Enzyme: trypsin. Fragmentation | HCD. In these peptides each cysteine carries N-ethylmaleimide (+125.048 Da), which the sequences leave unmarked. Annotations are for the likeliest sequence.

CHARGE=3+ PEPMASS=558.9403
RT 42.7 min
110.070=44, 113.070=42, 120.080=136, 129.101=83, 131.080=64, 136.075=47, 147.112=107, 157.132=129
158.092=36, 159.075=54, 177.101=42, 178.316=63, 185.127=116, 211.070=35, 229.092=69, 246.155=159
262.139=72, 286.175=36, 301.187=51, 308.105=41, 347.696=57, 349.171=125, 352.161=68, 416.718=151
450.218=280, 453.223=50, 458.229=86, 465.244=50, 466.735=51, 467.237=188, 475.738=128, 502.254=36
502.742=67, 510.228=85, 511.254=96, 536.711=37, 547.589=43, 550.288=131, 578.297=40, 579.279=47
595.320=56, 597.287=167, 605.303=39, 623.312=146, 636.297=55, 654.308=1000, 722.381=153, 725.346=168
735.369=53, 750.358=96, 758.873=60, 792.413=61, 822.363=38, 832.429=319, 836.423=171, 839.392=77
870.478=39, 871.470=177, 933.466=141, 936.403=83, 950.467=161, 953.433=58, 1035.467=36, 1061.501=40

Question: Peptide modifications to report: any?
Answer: None.

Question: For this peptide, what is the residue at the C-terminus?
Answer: Lysine (K).

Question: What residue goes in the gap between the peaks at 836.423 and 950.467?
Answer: Observed 114.044, residue mass 114.043, matched to asparagine (N).

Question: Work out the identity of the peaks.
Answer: 147.11 is y1 +K; 262.14 is y2 +D; 349.17 is y3 +S; 450.22 is y4 +T; 597.29 is y5 +F; 654.31 is y6 +G; 725.35 is y7 +A; 839.39 is y8 +N; 953.43 is y9 +N; 758.87 is y14++; 159.08 is b2 +GT; 510.23 is b5 +VDH; 623.31 is b6 +I; 722.38 is b7 +V; 836.42 is b8 +N; 950.47 is b9 +N; 475.74 is b9++; 511.25 is b10++ +A; 129.10 is y1-H2O; 579.28 is y5-H2O; 636.30 is y6-H2O; 822.36 is y8-NH3; 936.40 is y9-NH3; 1035.47 is y10-NH3; 750.36 is y14-NH3++; 605.30 is b6-H2O; 466.74 is b9-H2O++; 502.25 is b10-H2O++; 502.74 is b10-NH3++; 1061.50 is b11-NH3; 131.08 is a2; 595.32 is a6; 229.09 is NN internal; 352.16 is VDH internal; 465.24 is VDHI internal; 110.07 is immonium H; 120.08 is immonium F

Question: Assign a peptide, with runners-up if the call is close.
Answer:
1. GTVDHIVNNAGFTSDK | 99%

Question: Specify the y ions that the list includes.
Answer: y1, y2, y3, y4, y5, y6, y7, y8, y9 and y14.

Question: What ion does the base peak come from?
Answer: The ion observed at m/z 654.308 is y6. It represents the last 6 residues (GFTSDK), charge 1+.

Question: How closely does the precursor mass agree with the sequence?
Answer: We calculate m/z 558.9409, so the error is -1.1 ppm.

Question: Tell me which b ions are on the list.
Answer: b2, b5, b6, b7, b8, b9 and b10.